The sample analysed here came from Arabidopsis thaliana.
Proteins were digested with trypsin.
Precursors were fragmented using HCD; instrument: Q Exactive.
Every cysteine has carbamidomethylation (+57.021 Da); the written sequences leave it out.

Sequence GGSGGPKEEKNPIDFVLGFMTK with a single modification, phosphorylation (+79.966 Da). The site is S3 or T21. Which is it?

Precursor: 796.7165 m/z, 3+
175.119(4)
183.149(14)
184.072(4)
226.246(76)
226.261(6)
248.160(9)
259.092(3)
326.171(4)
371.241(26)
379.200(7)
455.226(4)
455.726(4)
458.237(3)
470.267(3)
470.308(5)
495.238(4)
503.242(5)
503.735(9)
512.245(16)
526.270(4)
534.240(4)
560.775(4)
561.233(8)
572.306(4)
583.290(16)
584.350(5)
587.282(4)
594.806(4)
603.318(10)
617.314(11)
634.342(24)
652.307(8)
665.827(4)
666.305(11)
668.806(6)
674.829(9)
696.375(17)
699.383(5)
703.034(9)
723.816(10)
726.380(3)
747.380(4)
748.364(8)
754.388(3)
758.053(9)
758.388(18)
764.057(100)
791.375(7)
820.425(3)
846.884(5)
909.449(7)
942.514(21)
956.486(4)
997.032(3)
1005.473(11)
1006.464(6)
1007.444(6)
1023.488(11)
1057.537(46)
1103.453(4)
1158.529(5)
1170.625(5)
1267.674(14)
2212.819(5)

The site is S3, that is, GGS(ph)GGPKEEKNPIDFVLGFMTK. The modification must be on S3, not on T21, to fit y11++ at 634.342, y8+ at 942.514 and y9+ at 1057.537.

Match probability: 99%
Fragment assignments: 184.072 b3-H3PO4+, 248.160 y2+, 259.092 internal-EE, 326.171 internal-PID, 379.200 y3+, 455.226 b10-H3PO4++, 455.726 b10-H3PO4++ iso1, 512.245 b11-H3PO4++, 526.270 y4+, 560.775 b12-H3PO4++, 561.233 b11++, 572.306 internal-PIDFV, 583.290 y5+, 617.314 b13-H3PO4++, 634.342 y11++, 652.307 b8-H3PO4+, 666.305 b13++, 674.829 b14-H3PO4++, 696.375 y6+, 703.034 y19+++, 723.816 b14++, 726.380 internal-PKEEKN, 748.364 b15-H3PO4++, 764.057 parent-H3PO4+++, 846.884 b16++, 909.449 b10-H3PO4+, 942.514 y8+, 956.486 b19-H3PO4++, 997.032 y17++, 1005.473 b19++, 1023.488 b11-H3PO4+, 1057.537 y9+, 1103.453 b11-H2O+, 1170.625 y10+, 1267.674 y11+